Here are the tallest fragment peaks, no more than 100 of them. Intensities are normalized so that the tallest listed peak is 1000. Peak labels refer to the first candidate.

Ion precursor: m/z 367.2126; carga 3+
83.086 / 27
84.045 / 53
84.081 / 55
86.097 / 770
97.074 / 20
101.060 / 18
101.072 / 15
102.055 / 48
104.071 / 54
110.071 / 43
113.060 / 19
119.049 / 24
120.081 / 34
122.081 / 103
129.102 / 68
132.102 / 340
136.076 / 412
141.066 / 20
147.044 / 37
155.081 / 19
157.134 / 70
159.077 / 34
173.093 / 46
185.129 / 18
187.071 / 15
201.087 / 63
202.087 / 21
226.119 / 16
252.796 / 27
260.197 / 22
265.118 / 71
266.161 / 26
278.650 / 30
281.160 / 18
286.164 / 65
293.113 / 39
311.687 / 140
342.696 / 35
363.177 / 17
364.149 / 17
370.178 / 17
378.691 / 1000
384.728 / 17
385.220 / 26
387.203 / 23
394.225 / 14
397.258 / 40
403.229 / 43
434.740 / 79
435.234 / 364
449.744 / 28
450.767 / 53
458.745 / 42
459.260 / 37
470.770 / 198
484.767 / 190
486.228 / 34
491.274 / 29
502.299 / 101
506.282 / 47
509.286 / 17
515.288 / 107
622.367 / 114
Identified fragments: y1 (132.102) | b2 (201.087) | b6++ (378.691) | b7++ (435.234) | b8++ (484.767) | y8-NH3++ (506.282) | b6-NH3++ (370.178) | a2 (173.093) | immonium E-H2O (84.045) | immonium L/I (86.097) | immonium Q (101.072) | immonium E (102.055)
Putative peptide: AERRQDIVL (98%)
Modified residues: none
Elemental formula: C46H82N16O15
Precursor mass error: +1.3 ppm
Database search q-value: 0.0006
Source protein: Kinesin-like protein KIF1B (KIF1B, O60333)
Position in protein: 563-571
Order not fixed by the main ion series: A1-E2, R3-D6

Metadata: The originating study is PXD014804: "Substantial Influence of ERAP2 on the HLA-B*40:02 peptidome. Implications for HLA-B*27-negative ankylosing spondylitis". The sample was taken from Homo sapiens. These are peptides measured without any protease digest. The instrument was Q Exactive, and the fragmentation method was HCD.